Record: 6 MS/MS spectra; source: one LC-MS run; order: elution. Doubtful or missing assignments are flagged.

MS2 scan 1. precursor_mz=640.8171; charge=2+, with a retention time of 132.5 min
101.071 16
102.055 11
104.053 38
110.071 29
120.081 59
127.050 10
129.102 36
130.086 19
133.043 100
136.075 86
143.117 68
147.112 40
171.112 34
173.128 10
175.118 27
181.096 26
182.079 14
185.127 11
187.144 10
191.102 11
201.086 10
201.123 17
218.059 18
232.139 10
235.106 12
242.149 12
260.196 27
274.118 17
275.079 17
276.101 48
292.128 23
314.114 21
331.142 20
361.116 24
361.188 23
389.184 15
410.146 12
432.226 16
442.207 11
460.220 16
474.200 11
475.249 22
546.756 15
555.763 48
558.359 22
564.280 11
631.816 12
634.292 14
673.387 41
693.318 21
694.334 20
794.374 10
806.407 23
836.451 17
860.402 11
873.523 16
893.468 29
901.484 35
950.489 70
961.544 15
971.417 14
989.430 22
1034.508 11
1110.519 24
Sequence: GLC(cam)GGYN(deam)ANIIK
Conf.: probable, 95%
Modifications: carbamidomethylation on C3 and deamidation on N7 | Neutral mass: 1279.620 Da
Fragment matches:
101.071 16 n/a
102.055 11 n/a
104.053 38 n/a
110.071 29 n/a
120.081 59 n/a
127.050 10 n/a
129.102 36 y(1)-H2O
130.086 19 y(1)-NH3
133.043 100 imm C(cam)
136.075 86 imm Y
143.117 68 a(2)
147.112 40 y(1)
171.112 34 b(2)
173.128 10 n/a
175.118 27 n/a
181.096 26 n/a
182.079 14 n/a
185.127 11 n/a
187.144 10 n/a
191.102 11 n/a
201.086 10 n/a
201.123 17 n/a
218.059 18 n/a
232.139 10 n/a
235.106 12 n/a
242.149 12 n/a
260.196 27 y(2)
274.118 17 n/a
275.079 17 int(C(cam)GG)
276.101 48 n/a
292.128 23 n/a
314.114 21 n/a
331.142 20 b(3)
361.116 24 n/a
361.188 23 n/a
389.184 15 n/a
410.146 12 n/a
432.226 16 n/a
442.207 11 n/a
460.220 16 n/a
474.200 11 n/a
475.249 22 n/a
546.756 15 n/a
555.763 48 y(10)++
558.359 22 y(5)
564.280 11 n/a
631.816 12 precursor-H2O++
634.292 14 n/a
673.387 41 y(6)
693.318 21 n/a
694.334 20 n/a
794.374 10 n/a
806.407 23 n/a
836.451 17 y(7)
860.402 11 n/a
873.523 16 n/a
893.468 29 y(8)
901.484 35 n/a
950.489 70 y(9)
961.544 15 n/a
971.417 14 n/a
989.430 22 n/a
1034.508 11 n/a
1110.519 24 y(10)

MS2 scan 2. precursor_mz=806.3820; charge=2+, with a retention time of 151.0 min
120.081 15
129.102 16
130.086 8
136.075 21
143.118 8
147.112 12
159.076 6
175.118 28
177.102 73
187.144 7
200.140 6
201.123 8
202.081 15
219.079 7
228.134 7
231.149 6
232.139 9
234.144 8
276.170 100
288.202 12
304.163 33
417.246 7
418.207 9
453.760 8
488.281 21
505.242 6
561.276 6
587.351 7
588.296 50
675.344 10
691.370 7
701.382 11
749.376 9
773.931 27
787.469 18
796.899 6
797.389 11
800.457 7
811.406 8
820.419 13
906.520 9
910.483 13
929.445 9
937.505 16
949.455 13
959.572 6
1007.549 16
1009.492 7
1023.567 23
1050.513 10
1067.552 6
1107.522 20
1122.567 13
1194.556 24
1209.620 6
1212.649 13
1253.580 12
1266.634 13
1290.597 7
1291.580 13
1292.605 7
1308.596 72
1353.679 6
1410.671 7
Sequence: (cam)-FVNSGTEAC(cam)MAVLR
Conf.: uncertain, 60%
Alternatives: none of these, uncertain, 40%
Neutral mass: 1610.749 Da
Fragment matches:
120.081 15 imm F
129.102 16 n/a
130.086 8 n/a
136.075 21 n/a
143.118 8 n/a
147.112 12 n/a
159.076 6 int(GT)
175.118 28 y(1)
177.102 73 a(1)
187.144 7 n/a
200.140 6 n/a
201.123 8 n/a
202.081 15 int(NS)
219.079 7 n/a
228.134 7 n/a
231.149 6 n/a
232.139 9 n/a
234.144 8 n/a
276.170 100 a(2)
288.202 12 y(2)
304.163 33 b(2)
417.246 7 n/a
418.207 9 b(3)
453.760 8 n/a
488.281 21 n/a
505.242 6 b(4)
561.276 6 n/a
587.351 7 n/a
588.296 50 n/a
675.344 10 n/a
691.370 7 n/a
701.382 11 n/a
749.376 9 y(6)
773.931 27 n/a
787.469 18 n/a
796.899 6 n/a
797.389 11 n/a
800.457 7 n/a
811.406 8 n/a
820.419 13 y(7)
906.520 9 n/a
910.483 13 n/a
929.445 9 n/a
937.505 16 n/a
949.455 13 y(8)
959.572 6 n/a
1007.549 16 n/a
1009.492 7 n/a
1023.567 23 n/a
1050.513 10 y(9)
1067.552 6 n/a
1107.522 20 y(10)
1122.567 13 n/a
1194.556 24 y(11)
1209.620 6 n/a
1212.649 13 n/a
1253.580 12 n/a
1266.634 13 n/a
1290.597 7 y(12)-H2O
1291.580 13 y(12)-NH3
1292.605 7 n/a
1308.596 72 y(12)
1353.679 6 n/a
1410.671 7 n/a

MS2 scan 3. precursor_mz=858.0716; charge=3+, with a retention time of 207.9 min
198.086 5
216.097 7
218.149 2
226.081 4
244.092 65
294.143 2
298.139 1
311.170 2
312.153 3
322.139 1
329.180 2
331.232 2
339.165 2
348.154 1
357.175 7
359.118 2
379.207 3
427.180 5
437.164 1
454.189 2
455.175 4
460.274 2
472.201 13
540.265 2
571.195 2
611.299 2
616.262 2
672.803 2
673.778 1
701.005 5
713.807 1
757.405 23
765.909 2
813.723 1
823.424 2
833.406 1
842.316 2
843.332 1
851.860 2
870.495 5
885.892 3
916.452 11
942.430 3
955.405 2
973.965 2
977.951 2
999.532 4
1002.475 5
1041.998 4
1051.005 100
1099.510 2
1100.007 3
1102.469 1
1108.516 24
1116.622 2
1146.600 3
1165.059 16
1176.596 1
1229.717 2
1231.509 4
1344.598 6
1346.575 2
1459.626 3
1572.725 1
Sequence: N(deam)QIDPGDGEDRDLFELPAEELAK
Conf.: favoured, 80%
Alternatives: NQ(deam)IDPGDGEDRDLFELPAEELAK, outside chance, 15%
Neutral mass: 2571.193 Da
Fragment matches, taking the likeliest candidate:
198.086 5 n/a
216.097 7 a(2)
218.149 2 y(2)
226.081 4 b(2)-H2O
244.092 65 b(2)
294.143 2 n/a
298.139 1 int(PAE)
311.170 2 n/a
312.153 3 n/a
322.139 1 n/a
329.180 2 a(3)
331.232 2 y(3)
339.165 2 b(3)-H2O
348.154 1 n/a
357.175 7 b(3)
359.118 2 int(GDGE)
379.207 3 y(7)++
427.180 5 int(PAEE)
437.164 1 n/a
454.189 2 b(4)-H2O
455.175 4 b(4)-NH3
460.274 2 y(4)
472.201 13 b(4)
540.265 2 int(PAEEL)
571.195 2 int(PGDGED)
611.299 2 int(PAEELA)
616.262 2 n/a
672.803 2 n/a
673.778 1 n/a
701.005 5 n/a
713.807 1 b(13)++
757.405 23 y(7)
765.909 2 y(13)++
813.723 1 n/a
823.424 2 y(14)++
833.406 1 n/a
842.316 2 n/a
843.332 1 n/a
851.860 2 b(15)++
870.495 5 y(8)
885.892 3 n/a
916.452 11 y(16)++
942.430 3 n/a
955.405 2 n/a
973.965 2 y(17)++
977.951 2 n/a
999.532 4 y(9)
1002.475 5 y(18)++
1041.998 4 y(19)-H2O++
1051.005 100 y(19)++
1099.510 2 y(20)-H2O++
1100.007 3 y(20)-NH3++
1102.469 1 n/a
1108.516 24 y(20)++
1116.622 2 n/a
1146.600 3 y(10)
1165.059 16 y(21)++
1176.596 1 n/a
1229.717 2 n/a
1231.509 4 n/a
1344.598 6 n/a
1346.575 2 n/a
1459.626 3 n/a
1572.725 1 n/a

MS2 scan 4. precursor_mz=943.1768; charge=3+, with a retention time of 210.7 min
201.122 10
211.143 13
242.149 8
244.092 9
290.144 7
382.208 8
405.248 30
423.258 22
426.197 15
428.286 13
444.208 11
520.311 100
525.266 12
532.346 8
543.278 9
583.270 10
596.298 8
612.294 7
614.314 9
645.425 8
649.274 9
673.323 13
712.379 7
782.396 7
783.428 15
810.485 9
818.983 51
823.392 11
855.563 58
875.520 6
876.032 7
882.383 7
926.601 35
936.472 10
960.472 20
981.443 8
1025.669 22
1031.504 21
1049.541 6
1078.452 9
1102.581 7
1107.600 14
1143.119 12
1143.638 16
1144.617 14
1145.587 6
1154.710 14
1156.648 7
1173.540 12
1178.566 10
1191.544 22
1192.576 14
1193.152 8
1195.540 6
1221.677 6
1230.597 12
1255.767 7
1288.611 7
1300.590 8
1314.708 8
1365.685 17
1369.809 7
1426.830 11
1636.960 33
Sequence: SLGGEVAGEDYLPLGNTEVAPIISK(cam)IK
Conf.: favoured, 65%
Alternatives: SLGGEVAGEDYLPLGNTEVAPIISKIK(cam), outside chance, 5%; none of these, outside chance, 30%
Neutral mass: 2826.509 Da
Fragment matches, taking the likeliest candidate:
201.122 10 b(2)
211.143 13 int(LP)
242.149 8 n/a
244.092 9 int(GGE)
290.144 7 n/a
382.208 8 int(PLGN)
405.248 30 n/a
423.258 22 n/a
426.197 15 b(5)-H2O
428.286 13 y(7)++
444.208 11 b(5)
520.311 100 n/a
525.266 12 b(6)-H2O
532.346 8 y(4)
543.278 9 b(6)
583.270 10 n/a
596.298 8 b(7)-H2O
612.294 7 int(PLGNTE)
614.314 9 b(7)
645.425 8 y(5)
649.274 9 n/a
673.323 13 n/a
712.379 7 n/a
782.396 7 n/a
783.428 15 n/a
810.485 9 n/a
818.983 51 y(15)++
823.392 11 n/a
855.563 58 y(7)
875.520 6 y(16)++
876.032 7 n/a
882.383 7 n/a
926.601 35 y(8)
936.472 10 n/a
960.472 20 n/a
981.443 8 n/a
1025.669 22 y(9)
1031.504 21 n/a
1049.541 6 n/a
1078.452 9 b(11)
1102.581 7 n/a
1107.600 14 y(20)++
1143.119 12 y(21)++
1143.638 16 n/a
1144.617 14 n/a
1145.587 6 n/a
1154.710 14 y(10)
1156.648 7 n/a
1173.540 12 b(12)-H2O
1178.566 10 n/a
1191.544 22 b(12)
1192.576 14 n/a
1193.152 8 n/a
1195.540 6 n/a
1221.677 6 n/a
1230.597 12 n/a
1255.767 7 y(11)
1288.611 7 b(13)
1300.590 8 n/a
1314.708 8 n/a
1365.685 17 n/a
1369.809 7 y(12)
1426.830 11 y(13)
1636.960 33 y(15)

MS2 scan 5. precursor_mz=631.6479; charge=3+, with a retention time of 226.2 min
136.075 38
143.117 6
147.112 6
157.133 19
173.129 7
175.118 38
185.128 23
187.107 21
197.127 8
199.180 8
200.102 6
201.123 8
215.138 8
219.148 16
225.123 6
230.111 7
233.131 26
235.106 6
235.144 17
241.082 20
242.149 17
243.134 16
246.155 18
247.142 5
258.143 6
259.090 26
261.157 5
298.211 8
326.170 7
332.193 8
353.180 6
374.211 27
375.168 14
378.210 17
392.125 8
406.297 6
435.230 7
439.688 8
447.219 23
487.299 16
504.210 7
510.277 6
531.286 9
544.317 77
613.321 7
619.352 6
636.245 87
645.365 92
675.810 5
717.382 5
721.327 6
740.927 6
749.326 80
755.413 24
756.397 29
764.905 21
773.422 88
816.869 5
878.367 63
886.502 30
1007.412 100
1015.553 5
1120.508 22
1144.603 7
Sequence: M(ox)FD(-h2o)PFLEELQTGIQAR
Conf.: probable, 85%
Alternatives: none of these, outside chance, 15%
Modifications: oxidation on M1 and dehydration on D3 | Neutral mass: 1891.922 Da
Fragment matches:
136.075 38 n/a
143.117 6 n/a
147.112 6 n/a
157.133 19 n/a
173.129 7 n/a
175.118 38 y(1)
185.128 23 n/a
187.107 21 n/a
197.127 8 n/a
199.180 8 n/a
200.102 6 int(QA)
201.123 8 n/a
215.138 8 int(LE-CO)
219.148 16 n/a
225.123 6 int(LE-H2O)
230.111 7 int(QT)
233.131 26 n/a
235.106 6 n/a
235.144 17 n/a
241.082 20 int(EE-H2O)
242.149 17 int(LQ)
243.134 16 int(LE)
246.155 18 y(2)
247.142 5 n/a
258.143 6 n/a
259.090 26 int(EE)
261.157 5 int(FL)
298.211 8 n/a
326.170 7 n/a
332.193 8 n/a
353.180 6 n/a
374.211 27 y(3)
375.168 14 n/a
378.210 17 y(7)-H2O++
392.125 8 b(3)
406.297 6 n/a
435.230 7 n/a
439.688 8 n/a
447.219 23 n/a
487.299 16 y(4)
504.210 7 n/a
510.277 6 n/a
531.286 9 n/a
544.317 77 y(5)
613.321 7 n/a
619.352 6 n/a
636.245 87 b(5)
645.365 92 y(6)
675.810 5 n/a
717.382 5 n/a
721.327 6 n/a
740.927 6 n/a
749.326 80 b(6)
755.413 24 y(7)-H2O
756.397 29 y(7)-NH3
764.905 21 n/a
773.422 88 y(7)
816.869 5 n/a
878.367 63 b(7)
886.502 30 y(8)
1007.412 100 b(8)
1015.553 5 y(9)
1120.508 22 b(9)
1144.603 7 y(10)

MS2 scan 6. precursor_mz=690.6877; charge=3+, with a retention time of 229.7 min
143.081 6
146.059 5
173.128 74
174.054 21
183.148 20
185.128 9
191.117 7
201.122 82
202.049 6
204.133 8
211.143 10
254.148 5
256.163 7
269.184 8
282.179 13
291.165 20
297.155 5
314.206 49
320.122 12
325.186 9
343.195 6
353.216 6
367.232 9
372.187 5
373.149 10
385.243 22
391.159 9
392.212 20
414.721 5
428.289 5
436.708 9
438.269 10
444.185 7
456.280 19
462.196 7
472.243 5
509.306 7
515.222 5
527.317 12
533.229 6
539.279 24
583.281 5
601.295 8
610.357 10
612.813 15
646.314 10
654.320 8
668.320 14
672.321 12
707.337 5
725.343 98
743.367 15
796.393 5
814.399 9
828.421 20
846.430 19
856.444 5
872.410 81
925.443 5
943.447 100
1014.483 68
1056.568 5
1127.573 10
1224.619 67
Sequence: SLLAAATW(diox)PLAAFGEFTSGK
Conf.: probable, 90%
Modifications: dioxidation on W8 | Neutral mass: 2069.041 Da
Fragment matches:
143.081 6 int(AA)
146.059 5 n/a
173.128 74 a(2)
174.054 21 n/a
183.148 20 int(PL-CO)
185.128 9 int(LA)
191.117 7 n/a
201.122 82 b(2)
202.049 6 n/a
204.133 8 y(2)
211.143 10 int(PL)
254.148 5 n/a
256.163 7 int(LAA)
269.184 8 n/a
282.179 13 int(PLA)
291.165 20 y(3)
297.155 5 n/a
314.206 49 b(3)
320.122 12 int(TW(diox))
325.186 9 n/a
343.195 6 n/a
353.216 6 int(PLAA)
367.232 9 b(4)-H2O
372.187 5 n/a
373.149 10 int(ATW(diox)-H2O)
385.243 22 b(4)
391.159 9 int(ATW(diox))
392.212 20 y(4)
414.721 5 n/a
428.289 5 n/a
436.708 9 y(8)++
438.269 10 b(5)-H2O
444.185 7 n/a
456.280 19 b(5)
462.196 7 int(AATW(diox))
472.243 5 n/a
509.306 7 b(6)-H2O
515.222 5 n/a
527.317 12 b(6)
533.229 6 n/a
539.279 24 y(5)
583.281 5 n/a
601.295 8 n/a
610.357 10 b(7)-H2O
612.813 15 y(12)++
646.314 10 n/a
654.320 8 n/a
668.320 14 y(6)
672.321 12 n/a
707.337 5 y(7)-H2O
725.343 98 y(7)
743.367 15 n/a
796.393 5 n/a
814.399 9 n/a
828.421 20 b(8)-H2O
846.430 19 b(8)
856.444 5 n/a
872.410 81 y(8)
925.443 5 y(9)-H2O
943.447 100 y(9)
1014.483 68 y(10)
1056.568 5 b(10)
1127.573 10 y(11)
1224.619 67 y(12)

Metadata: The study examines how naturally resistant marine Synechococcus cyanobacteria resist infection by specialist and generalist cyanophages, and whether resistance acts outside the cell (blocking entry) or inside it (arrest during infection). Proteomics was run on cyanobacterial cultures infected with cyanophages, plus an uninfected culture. Sample details: organism: Synechococcus; treatment: cyanophage infection. The digestion used trypsin. Run on Q Exactive, fragmented with HCD.